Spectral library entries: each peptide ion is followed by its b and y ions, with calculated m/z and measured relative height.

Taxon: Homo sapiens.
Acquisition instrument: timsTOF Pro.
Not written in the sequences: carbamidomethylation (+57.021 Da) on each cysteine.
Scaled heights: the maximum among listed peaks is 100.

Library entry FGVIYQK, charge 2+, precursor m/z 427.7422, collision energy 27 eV
<peaks>
mz 275.171 intens 98 (y2)
mz 438.235 intens 55 (y3)
mz 551.319 intens 54 (y4)
mz 650.387 intens 67 (y5)
mz 707.409 intens 100 (y6)
</peaks>

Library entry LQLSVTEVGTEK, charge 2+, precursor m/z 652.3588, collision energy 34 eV
<peaks>
mz 242.150 intens 28 (b2)
mz 377.203 intens 27 (y3)
mz 434.225 intens 36 (y4)
mz 442.266 intens 30 (b4)
mz 533.293 intens 68 (y5)
mz 662.336 intens 28 (y6)
mz 763.383 intens 62 (y7)
mz 862.452 intens 20 (y8)
mz 949.484 intens 49 (y9)
mz 1062.568 intens 100 (y10)
</peaks>

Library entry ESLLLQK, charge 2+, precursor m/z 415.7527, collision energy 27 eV
<peaks>
mz 388.255 intens 74 (y3)
mz 501.340 intens 100 (y4)
mz 556.334 intens 33 (b5)
mz 614.424 intens 68 (y5)
mz 701.456 intens 9 (y6)
</peaks>

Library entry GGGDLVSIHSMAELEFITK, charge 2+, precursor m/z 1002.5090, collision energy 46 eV
<peaks>
mz 586.283 intens 80 (b7)
mz 750.440 intens 75 (y6)
mz 836.426 intens 100 (b9)
mz 879.482 intens 95 (y7)
mz 950.519 intens 53 (y8)
mz 1081.560 intens 54 (y9)
mz 1168.592 intens 44 (y10)
mz 1305.651 intens 61 (y11)
mz 1367.662 intens 61 (b14)
mz 1418.735 intens 56 (y12)
</peaks>

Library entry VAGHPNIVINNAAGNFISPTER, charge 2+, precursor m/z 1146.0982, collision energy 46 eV
<peaks>
mz 365.193 intens 77 (b4)
mz 502.262 intens 49 (y4)
mz 589.294 intens 100 (y5)
mz 788.441 intens 86 (b8)
mz 901.525 intens 48 (b9)
mz 1271.686 intens 58 (b13)
mz 1442.750 intens 57 (b15)
</peaks>

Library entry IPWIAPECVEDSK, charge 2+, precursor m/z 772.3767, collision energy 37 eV
<peaks>
mz 397.223 intens 38 (b3)
mz 478.214 intens 87 (y4)
mz 577.283 intens 100 (y5)
mz 581.345 intens 70 (b5)
mz 866.356 intens 67 (y7)
mz 963.409 intens 66 (y8)
mz 967.471 intens 25 (b8)
mz 1034.446 intens 95 (y9)
mz 1147.530 intens 68 (y10)
mz 1333.609 intens 44 (y11)
</peaks>

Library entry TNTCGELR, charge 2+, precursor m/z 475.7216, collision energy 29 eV
<peaks>
mz 288.203 intens 74 (y2)
mz 317.146 intens 40 (b3)
mz 417.246 intens 38 (y3)
mz 474.267 intens 30 (y4)
mz 634.298 intens 47 (y5)
mz 735.345 intens 100 (y6)
mz 849.388 intens 39 (y7)
</peaks>

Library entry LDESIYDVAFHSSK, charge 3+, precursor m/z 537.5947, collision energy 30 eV
<peaks>
mz 321.177 intens 58 (y3)
mz 445.193 intens 100 (b4)
mz 458.236 intens 77 (y4)
mz 583.796 intens 75 (y10++)
mz 605.304 intens 67 (y5)
mz 676.341 intens 63 (y6)
mz 749.346 intens 90 (y13++)
mz 775.410 intens 43 (y7)
mz 890.437 intens 63 (y8)
mz 1053.500 intens 63 (y9)
mz 1166.584 intens 46 (y10)
mz 1253.616 intens 62 (y11)
</peaks>